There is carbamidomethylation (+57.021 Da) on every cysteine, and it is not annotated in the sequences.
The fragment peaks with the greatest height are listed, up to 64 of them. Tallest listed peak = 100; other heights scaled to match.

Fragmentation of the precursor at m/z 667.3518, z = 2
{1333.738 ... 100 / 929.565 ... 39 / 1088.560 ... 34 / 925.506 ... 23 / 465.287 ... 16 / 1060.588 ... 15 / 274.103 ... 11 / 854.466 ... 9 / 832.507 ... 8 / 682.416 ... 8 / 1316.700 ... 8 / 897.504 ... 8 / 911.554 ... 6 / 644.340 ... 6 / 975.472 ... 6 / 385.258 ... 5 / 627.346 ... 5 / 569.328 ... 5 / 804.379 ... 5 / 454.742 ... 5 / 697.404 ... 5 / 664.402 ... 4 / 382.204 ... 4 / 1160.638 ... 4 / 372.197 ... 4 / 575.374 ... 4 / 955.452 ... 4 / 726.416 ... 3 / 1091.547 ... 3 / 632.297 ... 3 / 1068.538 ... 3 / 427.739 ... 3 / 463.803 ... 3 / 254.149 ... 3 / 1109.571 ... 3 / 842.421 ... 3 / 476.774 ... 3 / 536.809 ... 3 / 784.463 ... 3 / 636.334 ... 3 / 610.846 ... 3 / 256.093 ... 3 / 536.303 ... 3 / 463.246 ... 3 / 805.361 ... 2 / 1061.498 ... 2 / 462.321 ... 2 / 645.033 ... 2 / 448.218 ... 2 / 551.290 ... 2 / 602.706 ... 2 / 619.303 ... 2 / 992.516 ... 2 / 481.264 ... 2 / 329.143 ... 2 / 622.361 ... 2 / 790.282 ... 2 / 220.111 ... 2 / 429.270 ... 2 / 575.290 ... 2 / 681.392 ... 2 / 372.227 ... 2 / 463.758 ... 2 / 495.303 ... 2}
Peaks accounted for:
929.565  y8
465.287  y8 2+
274.103  b3
832.507  y7
682.416  internal-PEKLTL
911.554  y8-H2O
569.328  internal-PEKLT
575.374  y5
955.452  b9-H2O
1068.538  b10-H2O
256.093  b3-H2O
429.270  internal-LTLT
Matches:
* DGTMPEKLTLTK (confidence 90%)
Explained intensity: 24%
Bond coverage: 4 of 11
From protein: Galactofuranose-binding protein YtfQ (ytfQ, P39325)
Species: Escherichia coli
Residues the ladder does not order: D1-T3, E6-K7, L8-K12
Probable second peptide in the scan: ILREDVQAYVK [z=2] - b5 627.346, b6 726.416, b7 854.466, b8 925.506

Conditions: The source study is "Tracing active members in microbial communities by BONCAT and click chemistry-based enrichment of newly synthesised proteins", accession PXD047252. Species listed for the study: Saccharomyces cerevisiae and Escherichia coli str. K-12 substr. W3110. Conditions of this sample: extract: newly synthesised protein eluate (amino acid-blocked streptavidin beads). Digestion enzyme: trypsin. Instrument used: Bruker Daltonics timsTOF series.